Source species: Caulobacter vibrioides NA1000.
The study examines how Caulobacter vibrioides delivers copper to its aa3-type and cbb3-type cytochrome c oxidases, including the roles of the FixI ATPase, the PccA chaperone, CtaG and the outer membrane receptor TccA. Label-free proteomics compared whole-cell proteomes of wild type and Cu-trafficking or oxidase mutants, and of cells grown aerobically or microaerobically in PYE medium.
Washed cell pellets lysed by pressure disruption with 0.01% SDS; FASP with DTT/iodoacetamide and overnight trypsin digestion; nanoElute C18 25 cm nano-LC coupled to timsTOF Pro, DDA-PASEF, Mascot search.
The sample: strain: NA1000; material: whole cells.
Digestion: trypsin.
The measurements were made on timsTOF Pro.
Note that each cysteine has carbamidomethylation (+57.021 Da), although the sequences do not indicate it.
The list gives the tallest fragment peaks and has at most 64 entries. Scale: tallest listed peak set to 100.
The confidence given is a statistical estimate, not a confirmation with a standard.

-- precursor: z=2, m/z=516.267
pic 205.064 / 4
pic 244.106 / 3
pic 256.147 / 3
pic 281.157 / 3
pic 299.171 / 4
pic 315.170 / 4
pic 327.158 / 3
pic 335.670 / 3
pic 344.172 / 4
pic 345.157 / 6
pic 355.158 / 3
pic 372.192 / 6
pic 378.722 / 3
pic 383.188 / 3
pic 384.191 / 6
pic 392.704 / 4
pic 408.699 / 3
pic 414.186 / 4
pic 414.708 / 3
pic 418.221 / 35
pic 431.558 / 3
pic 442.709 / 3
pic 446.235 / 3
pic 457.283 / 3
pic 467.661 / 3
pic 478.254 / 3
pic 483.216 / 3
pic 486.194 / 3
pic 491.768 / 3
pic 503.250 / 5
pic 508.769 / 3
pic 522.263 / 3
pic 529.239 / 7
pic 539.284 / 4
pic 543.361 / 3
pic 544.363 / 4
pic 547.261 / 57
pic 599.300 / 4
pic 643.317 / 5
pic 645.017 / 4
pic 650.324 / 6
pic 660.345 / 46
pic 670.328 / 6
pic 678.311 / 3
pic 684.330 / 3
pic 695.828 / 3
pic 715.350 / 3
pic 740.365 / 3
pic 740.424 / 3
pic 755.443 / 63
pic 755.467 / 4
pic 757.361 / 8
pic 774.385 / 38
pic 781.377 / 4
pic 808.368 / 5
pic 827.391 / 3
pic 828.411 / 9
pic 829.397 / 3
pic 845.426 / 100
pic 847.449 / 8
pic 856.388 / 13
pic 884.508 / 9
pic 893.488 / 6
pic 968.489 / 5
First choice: SVANLEGWR
Estimated probability: 99%
Next best: none close
Chemical formula: C45H70N14O14 | Calculated mass: 1030.5196 Da | Intensity explained: 55% | Bonds covered: 5 of 8 | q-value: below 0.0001 | Protein: HEAT repeat domain-containing protein (CCNA_02636, A0A0H3CB19) | Protein positions: 112-120 | Taxon: Caulobacter vibrioides | Order not fixed by the main ion series: S1-V2, G7-R9
Peak annotations:
y7: 845.426
y4: 547.261
y5: 660.345
y6: 774.385
y3: 418.221
y7-NH3: 828.411
y6-NH3: 757.361
b4: 372.192
y5-NH3: 643.317
y2-NH3: 344.172
internal ANL: 299.171
b4-NH3: 355.158
internal GW: 244.106
y7-NH3++: 414.708